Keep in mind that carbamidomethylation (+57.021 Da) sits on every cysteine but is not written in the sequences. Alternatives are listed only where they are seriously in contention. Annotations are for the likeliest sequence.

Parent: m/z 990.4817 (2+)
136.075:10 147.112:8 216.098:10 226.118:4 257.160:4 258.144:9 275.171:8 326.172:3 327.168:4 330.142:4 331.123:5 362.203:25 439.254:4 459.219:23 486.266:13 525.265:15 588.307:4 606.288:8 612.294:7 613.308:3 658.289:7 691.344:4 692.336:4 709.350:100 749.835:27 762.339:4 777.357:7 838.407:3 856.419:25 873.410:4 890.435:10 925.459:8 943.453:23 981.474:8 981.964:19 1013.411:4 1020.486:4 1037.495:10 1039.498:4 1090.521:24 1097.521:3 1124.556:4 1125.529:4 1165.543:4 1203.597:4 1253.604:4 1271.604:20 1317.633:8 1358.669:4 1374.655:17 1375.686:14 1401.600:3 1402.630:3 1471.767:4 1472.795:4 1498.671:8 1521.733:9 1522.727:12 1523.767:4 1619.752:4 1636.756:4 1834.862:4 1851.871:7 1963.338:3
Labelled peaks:
  136.075 imm Y
  147.112 y1
  216.098 int. SQ
  257.160 y2-H2O
  258.144 y2-NH3
  275.171 y2
  327.168 b3-NH3
  331.123 int. SQD
  362.203 y3
  459.219 b4
  525.265 y4
  606.288 b5
  612.294 y5
  691.344 y6-H2O
  692.336 y6-NH3
  709.350 y6
  777.357 b7
  838.407 y7-H2O
  856.419 y7
  873.410 b8-NH3
  890.435 b8
  943.453 y8
  981.474 precursor-H2O(2+)
  981.964 precursor-NH3(2+)
  1020.486 b9-NH3
  1037.495 b9
  1090.521 y9
  1203.597 y10
  1253.604 b11-H2O
  1271.604 b11
  1317.633 y11
  1374.655 y12
  1521.733 y13
  1522.727 y13 iso1
  1619.752 y14-NH3
  1636.756 y14
  1851.871 y16
Best hit: KSQDFGNLFSFPSYSQK (prob. 99%)
Modified residues: none | Elemental formula: C91H130N22O28 | Theoretical neutral mass: 1978.9425 Da | Error: +3.2 ppm | Bond coverage: 15 of 16 | Protein: DNA topoisomerase 2-beta (TOP2B, Q02880) | Position in protein: 1440-1456 | Protein's organism: Homo sapiens | Observed mass: 1978.949 Da

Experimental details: Sampled organism(s): Homo sapiens. The sample: strain: SNU175. The proteins had been digested by trypsin. Ion dissociation was performed by HCD.